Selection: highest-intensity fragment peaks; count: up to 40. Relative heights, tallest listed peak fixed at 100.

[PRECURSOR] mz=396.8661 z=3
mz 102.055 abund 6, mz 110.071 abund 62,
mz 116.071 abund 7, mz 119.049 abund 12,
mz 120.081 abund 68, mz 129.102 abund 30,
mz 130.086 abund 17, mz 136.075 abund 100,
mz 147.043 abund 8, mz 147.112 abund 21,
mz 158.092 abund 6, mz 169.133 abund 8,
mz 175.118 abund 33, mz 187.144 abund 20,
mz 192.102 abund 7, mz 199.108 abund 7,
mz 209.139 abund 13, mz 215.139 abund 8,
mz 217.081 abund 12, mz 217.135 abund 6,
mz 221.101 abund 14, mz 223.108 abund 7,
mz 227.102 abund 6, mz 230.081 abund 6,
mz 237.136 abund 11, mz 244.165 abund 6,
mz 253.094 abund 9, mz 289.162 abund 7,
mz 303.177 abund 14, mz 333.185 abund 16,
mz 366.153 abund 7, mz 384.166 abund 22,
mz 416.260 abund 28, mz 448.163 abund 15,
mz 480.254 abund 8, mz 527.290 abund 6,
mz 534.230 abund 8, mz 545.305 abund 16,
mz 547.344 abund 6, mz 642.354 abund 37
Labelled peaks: {"y1+": 175.12, "y2+": 303.18, "y3+": 416.26, "y4+": 545.31, "y5+": 642.35, "b3+": 448.16, "y1-NH3+": 158.09, "y4-H2O+": 527.29, "b3-CH4SO+": 384.17, "int(PE-CO)": 199.11, "int(HV-CO)": 209.14, "int(PE)": 227.10, "int(HV)": 237.14, "immonium E": 102.06, "immonium H": 110.07, "immonium Y": 136.08}
Putative peptide: YM[Oxidation]HVPELQR
ID confidence: 99%
Modified residues: oxidation on M2
Elemental formula: C52H81N15O15S
Calculated mass: 1187.5757 Da
Bonds covered: 6 of 8
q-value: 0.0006
Measured neutral mass: 1187.576 Da
Residues the ladder does not order: Y1-H3

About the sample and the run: The digesting enzyme was trypsin. Tandem mass spectra were obtained on Q Exactive. These are deconvoluted peaks, so an ion of higher charge, the precursor included, can appear at its 1+ m/z.